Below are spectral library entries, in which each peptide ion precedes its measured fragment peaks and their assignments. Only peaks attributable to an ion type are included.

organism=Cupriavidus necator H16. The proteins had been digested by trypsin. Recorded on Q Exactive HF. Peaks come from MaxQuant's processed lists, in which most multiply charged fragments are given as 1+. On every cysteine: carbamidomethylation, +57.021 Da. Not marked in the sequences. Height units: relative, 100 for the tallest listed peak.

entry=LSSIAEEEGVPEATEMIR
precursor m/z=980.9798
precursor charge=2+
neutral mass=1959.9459
# ProductMz	Rel. Int.	assignment
175.117	16	y1
183.113	11	b2-H2O
201.088	8	AE internal
201.124	19	b2
270.145	40	b3-H2O
288.154	18	b3
359.191	11	SSIA internal
946.467	100	y8
1102.551	28	y10
1231.597	11	y11
1360.624	31	y12
1489.668	10	y13
1560.701	28	y14
Assignment confidence: 99%

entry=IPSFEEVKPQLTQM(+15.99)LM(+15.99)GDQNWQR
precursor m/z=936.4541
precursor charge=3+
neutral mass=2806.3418
# ProductMz	Rel. Int.	assignment
101.072	19	imm Q
120.081	49	imm F
159.092	22	imm W
175.119	67	y1
183.150	73	a2
211.144	58	b2
286.151	8	y2-NH3
298.177	27	b3
303.177	34	y2
314.150	33	PSF-H2O internal
332.160	23	PSF internal
339.204	23	PQL internal
358.162	11	EEV internal
406.162	20	FEE internal
440.250	7	PQLT internal
461.206	34	PSFE internal
467.300	11	KPQL internal
489.256	23	y3
493.191	27	SFEE internal
505.231	10	FEEV internal
574.285	9	b5
590.243	40	PSFEE internal
603.301	20	y4
675.335	8	a6
689.318	50	PSFEEV internal
703.328	10	b6
714.340	9	y5-NH3
731.360	64	y5
802.394	20	b7
846.379	13	y6
903.406	100	y7
972.477	14	b17-H2O^2
1050.440	44	y8
1163.527	18	y9
1246.557	19	y10-CH4SO
1374.621	10	y11-CH4SO
Assignment confidence: 99%

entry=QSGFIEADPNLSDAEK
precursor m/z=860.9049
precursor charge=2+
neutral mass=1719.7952
# ProductMz	Rel. Int.	assignment
101.072	14	a1
120.081	100	imm F
129.103	12	y1-H2O
130.087	10	y1-NH3
147.113	10	y1
188.103	8	a2
198.087	12	b2-H2O
199.073	6	b2-NH3
203.065	4	SD internal
212.104	11	PN internal
215.140	5	IE-CO internal
216.099	27	b2
243.134	7	IE internal
255.108	6	b3-H2O
273.119	17	b3
276.157	5	y2
292.130	11	SGF internal
347.193	13	y3
392.194	10	a4
402.179	6	b4-H2O
403.158	22	b4-NH3
420.185	12	b4
462.221	9	y4
515.260	6	b5-H2O
516.243	8	b5-NH3
549.252	14	y5
830.367	6	b8-H2O
873.432	56	y8
988.457	7	y9
1059.496	11	y10
1188.529	20	y11
1301.612	6	y12
Assignment confidence: 99%